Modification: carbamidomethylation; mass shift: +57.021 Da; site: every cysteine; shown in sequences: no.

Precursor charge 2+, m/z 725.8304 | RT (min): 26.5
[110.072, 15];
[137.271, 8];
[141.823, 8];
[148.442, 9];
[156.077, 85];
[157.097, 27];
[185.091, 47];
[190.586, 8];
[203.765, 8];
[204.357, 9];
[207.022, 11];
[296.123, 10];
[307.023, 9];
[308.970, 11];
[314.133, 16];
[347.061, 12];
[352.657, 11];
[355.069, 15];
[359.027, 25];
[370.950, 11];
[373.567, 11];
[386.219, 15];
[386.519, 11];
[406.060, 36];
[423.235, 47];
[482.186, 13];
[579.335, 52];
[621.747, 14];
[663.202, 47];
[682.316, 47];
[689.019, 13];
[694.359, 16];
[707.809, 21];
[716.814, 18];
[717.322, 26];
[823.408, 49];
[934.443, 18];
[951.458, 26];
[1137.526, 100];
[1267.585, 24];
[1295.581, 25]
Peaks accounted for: 156.077 is y1, 423.235 is y4, 579.335 is y5, 694.359 is y6, 823.408 is y7, 951.458 is y8, 1137.526 is y10, 682.316 is y12^2+, 185.091 is b2, 314.133 is b3, 1295.581 is b12, 934.443 is y8-17, 296.123 is b3-18, 482.186 is b5-18, 157.097 is a2, 1267.585 is a12, 716.814 is parent-18^2+, 717.322 is parent-17^2+, 110.072 is Imm-H
Leading candidate: SPEGEQEDRPGLH (0.99)
Mods: none | Calculated monoisotopic mass: 1449.6484 Da | Precursor mass error: -1.5 ppm | Intensity explained: 67% | Backbone bonds with an ion: 9 of 12 | Source protein: Lymphocyte-specific protein 1 (LSP1, P33241) | Order not shown by the fragments: G4-E5, P10-L12

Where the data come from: This one is from Homo sapiens. The technique used to fragment the peptides was HCD.